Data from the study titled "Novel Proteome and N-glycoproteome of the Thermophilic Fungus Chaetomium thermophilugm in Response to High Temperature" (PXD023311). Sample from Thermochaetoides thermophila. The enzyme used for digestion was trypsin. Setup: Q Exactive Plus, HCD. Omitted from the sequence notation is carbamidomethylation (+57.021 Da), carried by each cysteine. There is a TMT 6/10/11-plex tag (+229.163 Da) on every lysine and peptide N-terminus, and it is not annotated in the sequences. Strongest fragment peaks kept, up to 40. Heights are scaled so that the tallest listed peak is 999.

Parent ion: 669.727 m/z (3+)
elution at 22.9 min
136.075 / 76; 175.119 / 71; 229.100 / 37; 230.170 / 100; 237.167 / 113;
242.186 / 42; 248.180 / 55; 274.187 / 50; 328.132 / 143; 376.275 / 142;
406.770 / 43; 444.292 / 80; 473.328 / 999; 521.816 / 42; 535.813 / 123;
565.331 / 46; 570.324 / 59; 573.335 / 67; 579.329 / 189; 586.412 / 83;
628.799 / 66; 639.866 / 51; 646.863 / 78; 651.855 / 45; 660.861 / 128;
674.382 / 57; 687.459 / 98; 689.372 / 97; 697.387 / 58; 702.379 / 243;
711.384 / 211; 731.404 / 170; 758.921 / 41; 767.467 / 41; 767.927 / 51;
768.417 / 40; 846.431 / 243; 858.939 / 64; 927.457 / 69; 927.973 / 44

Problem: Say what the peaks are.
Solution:
- 136.075: immonium Y
- 230.170: intact tag
- 237.167: y2(2+)
- 376.275: y1
- 473.328: y2
- 535.813: b7(2+)
- 570.324: b8-H2O(2+)
- 579.329: b8(2+)
- 586.412: y3
- 651.855: b9-H2O(2+)
- 660.861: b9(2+)
- 687.459: y4
- 702.379: b10-H2O(2+)
- 711.384: b10(2+)
- 758.921: b11-H2O(2+)
- 767.927: b11(2+)

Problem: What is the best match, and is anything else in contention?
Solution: RPFPITESYTIPK
Estimated probability: 0.99

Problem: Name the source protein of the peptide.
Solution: sterol 22-desaturase (CTHT_0029760, G0S8G1, Chaetomium thermophilum), residues 421 to 433.

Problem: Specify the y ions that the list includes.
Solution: y1, y2, y3 and y4.